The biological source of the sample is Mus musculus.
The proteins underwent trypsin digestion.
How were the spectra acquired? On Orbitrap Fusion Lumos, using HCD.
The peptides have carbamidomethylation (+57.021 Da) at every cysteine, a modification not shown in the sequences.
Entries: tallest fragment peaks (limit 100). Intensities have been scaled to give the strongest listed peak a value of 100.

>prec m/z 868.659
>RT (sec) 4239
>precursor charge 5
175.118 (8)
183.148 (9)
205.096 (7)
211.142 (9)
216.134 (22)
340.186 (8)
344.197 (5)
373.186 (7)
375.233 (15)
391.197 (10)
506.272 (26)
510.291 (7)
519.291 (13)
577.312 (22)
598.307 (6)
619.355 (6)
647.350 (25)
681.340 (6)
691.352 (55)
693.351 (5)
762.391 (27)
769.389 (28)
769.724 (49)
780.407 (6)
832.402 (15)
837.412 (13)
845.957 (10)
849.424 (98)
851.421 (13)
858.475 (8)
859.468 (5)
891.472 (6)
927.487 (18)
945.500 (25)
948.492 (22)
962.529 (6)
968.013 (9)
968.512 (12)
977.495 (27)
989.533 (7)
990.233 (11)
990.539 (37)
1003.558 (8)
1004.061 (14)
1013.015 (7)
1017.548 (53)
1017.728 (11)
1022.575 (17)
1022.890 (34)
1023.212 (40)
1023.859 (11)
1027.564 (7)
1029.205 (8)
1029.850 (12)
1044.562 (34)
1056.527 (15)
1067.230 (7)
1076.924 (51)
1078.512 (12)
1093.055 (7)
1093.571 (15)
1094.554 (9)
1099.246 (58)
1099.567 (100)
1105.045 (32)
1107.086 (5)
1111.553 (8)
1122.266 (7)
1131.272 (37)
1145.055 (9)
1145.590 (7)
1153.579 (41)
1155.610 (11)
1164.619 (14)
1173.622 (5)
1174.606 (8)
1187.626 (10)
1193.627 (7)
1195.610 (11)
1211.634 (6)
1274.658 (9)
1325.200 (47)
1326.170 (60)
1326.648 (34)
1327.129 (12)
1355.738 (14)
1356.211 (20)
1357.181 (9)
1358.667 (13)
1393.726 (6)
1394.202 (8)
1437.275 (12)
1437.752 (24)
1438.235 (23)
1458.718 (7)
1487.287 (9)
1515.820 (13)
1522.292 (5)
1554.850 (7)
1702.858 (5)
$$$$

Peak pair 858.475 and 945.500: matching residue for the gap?
That is a gap of 87.025, so it matches serine (S) (residue mass 87.032).

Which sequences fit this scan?
1. FGVSKPLESVPIVAEHPFVPPSAPTRPEVYYVSANAMSIR: 0.99

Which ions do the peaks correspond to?
y1 at 175.118, int. PL-CO at 183.148, b2 at 205.096, int. PL at 211.142, int. SK at 216.134, int. PLE at 340.186, int. PFV at 344.197, b4-H2O at 373.186, y3 at 375.233, b4 at 391.197, y4 at 506.272, int. PIVAE at 510.291, b5 at 519.291, y5 at 577.312, b12-NH3 2+ at 619.355, int. PIVAEH at 647.350, y6 at 691.352, y7 at 762.391, y21 3+ at 769.389, y21 3+ isotope at 769.724, y8-NH3 at 832.402, b16 2+ at 845.957, y8 at 849.424, y23 3+ at 851.421, b8 at 858.475, b9-H2O at 927.487, b9 at 945.500, y9 at 948.492, b18 2+ at 968.013, b18 2+ isotope at 968.512, y17 2+ at 977.495, b28 3+ at 989.533, y18 2+ at 1013.015, b19 2+ at 1017.548, y28 3+ at 1029.205, b10 at 1044.562, y19 2+ at 1056.527, b30 3+ at 1076.924, y30 3+ at 1099.246, y20 2+ at 1105.045, y10 at 1111.553, b31 3+ at 1131.272, y21-NH3 2+ at 1145.055, y21 2+ at 1153.579, b23 2+ at 1193.627, y24 2+ at 1325.200, y25 2+ at 1393.726

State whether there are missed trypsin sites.
The peptide contains none.

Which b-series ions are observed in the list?
b2, b4, b5, b8, b9, b10, b16, b18, b19, b23, b28, b30 and b31.

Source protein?
Titin (Ttn, A2ASS6), residues 30610 to 30649.

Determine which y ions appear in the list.
y1, y3, y4, y5, y6, y7, y8, y9, y10, y17, y18, y19, y20, y21, y23, y24, y25, y28 and y30.